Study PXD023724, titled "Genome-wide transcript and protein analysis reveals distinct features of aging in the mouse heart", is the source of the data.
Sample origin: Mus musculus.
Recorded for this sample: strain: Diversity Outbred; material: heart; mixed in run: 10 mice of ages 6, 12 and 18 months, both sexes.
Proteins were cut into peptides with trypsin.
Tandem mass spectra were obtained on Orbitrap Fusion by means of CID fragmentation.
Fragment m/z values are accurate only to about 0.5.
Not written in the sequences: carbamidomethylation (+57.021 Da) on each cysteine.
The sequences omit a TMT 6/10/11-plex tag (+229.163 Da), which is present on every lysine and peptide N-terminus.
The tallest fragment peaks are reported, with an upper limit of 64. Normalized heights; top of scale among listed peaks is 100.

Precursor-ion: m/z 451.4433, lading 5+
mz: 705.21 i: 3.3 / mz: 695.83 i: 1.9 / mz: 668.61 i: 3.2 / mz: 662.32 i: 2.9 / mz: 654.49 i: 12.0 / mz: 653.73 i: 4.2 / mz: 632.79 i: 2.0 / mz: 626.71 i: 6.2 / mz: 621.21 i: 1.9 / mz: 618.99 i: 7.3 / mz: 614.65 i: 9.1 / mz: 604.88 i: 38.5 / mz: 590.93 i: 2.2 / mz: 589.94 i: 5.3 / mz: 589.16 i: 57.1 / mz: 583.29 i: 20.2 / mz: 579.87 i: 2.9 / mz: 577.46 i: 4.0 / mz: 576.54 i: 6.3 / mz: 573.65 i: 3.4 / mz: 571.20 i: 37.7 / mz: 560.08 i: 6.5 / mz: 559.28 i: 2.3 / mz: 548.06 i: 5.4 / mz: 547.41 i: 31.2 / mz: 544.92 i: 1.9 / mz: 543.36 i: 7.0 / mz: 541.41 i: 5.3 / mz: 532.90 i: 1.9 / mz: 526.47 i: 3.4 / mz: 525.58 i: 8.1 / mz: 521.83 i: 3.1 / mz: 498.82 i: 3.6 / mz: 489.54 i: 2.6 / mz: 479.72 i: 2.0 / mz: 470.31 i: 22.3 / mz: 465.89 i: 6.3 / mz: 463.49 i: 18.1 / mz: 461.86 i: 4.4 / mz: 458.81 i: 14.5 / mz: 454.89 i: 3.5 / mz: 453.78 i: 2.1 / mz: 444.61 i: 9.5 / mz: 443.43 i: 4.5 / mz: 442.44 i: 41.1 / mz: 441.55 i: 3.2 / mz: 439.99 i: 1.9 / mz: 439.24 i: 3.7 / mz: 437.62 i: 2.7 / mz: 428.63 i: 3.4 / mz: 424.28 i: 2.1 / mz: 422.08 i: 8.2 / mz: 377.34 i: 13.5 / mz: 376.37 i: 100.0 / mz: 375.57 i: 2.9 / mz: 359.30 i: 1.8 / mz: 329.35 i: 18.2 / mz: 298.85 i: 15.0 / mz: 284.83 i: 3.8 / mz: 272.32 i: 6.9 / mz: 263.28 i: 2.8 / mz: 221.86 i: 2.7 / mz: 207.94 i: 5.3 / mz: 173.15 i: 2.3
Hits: {"VITAFNDGLNHLDSLK plus a calcium ion in place of two protons (+37.947 Da), site not determined": "strong"}
Precursor neutral mass: 2252.180 Da
Assignments: 329.35 is b1, 376.37 is y1, 377.34 is y1 iso1, 422.08 is y9+++ or y5++, 442.44 is b2, 443.43 is b2 iso1, 489.54 is y2, 547.41 is y12+++ or y7++, 571.20 is y13+++, 576.54 is y3, 604.88 is y14+++, 614.65 is b4